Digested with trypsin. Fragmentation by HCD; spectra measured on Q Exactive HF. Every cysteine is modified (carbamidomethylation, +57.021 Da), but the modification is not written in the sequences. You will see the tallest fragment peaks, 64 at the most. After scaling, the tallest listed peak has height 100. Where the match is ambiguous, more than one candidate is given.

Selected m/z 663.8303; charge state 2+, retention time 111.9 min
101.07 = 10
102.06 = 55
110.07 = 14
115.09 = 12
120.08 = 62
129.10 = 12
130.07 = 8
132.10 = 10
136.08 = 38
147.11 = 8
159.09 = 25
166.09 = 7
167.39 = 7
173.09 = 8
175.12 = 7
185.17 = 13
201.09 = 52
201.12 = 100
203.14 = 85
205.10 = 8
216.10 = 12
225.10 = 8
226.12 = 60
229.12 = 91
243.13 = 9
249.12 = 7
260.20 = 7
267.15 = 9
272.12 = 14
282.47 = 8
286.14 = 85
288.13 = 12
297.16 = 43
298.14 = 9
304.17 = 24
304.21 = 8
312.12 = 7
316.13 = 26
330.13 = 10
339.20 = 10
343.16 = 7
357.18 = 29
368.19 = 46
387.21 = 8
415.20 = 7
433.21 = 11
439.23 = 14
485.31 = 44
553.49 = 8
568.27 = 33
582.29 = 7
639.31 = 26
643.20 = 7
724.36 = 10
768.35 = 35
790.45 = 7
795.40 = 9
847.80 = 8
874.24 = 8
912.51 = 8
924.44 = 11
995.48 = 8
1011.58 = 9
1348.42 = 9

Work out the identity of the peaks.
201.12 a2
229.12 b2
203.14 y2
286.14 b3
226.12 int. GAP
102.06 imm(E)
368.19 int. APQA
297.16 int. APQ
568.27 int. PQAAAE
357.18 b4
439.23 int. PQAAA
272.12 int. AAE
924.44 b10
330.13 int. EAE
101.07 imm(Q)
339.20 int. LGAP
724.36 b8
795.40 b9
995.48 b11
312.12 int. EAE-H2O
343.16 int. AAAE
582.29 b6

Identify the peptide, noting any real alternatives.
DLGAPQAAAEAELA [near certain]

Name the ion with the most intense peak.
What appears at m/z 201.12 is a2, namely the first 2 residues (DL), charge 1+, minus CO.

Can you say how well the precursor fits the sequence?
The calculated m/z equals 663.8304; accordingly, the error equals -0.2 ppm.